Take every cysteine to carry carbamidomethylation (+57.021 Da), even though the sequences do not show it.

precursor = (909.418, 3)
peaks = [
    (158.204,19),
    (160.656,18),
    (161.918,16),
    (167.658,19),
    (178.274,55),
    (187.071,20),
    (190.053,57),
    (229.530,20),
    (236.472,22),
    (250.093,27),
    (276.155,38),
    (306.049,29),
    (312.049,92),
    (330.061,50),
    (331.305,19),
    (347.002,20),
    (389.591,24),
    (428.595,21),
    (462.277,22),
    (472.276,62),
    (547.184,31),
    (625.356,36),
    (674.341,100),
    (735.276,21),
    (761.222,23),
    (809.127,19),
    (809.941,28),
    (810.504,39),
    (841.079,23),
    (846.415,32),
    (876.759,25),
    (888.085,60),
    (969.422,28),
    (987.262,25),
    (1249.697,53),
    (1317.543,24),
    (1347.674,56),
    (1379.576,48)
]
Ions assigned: no ion series assigned
Sequence: no peptide assigned

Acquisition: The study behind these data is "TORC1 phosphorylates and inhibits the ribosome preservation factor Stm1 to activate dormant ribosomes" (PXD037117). Species in the dataset: Saccharomyces cerevisiae and Homo sapiens. Sample conditions: extract: phosphopeptides (Fe(III)-IMAC enrichment). MS used: Orbitrap Fusion Lumos.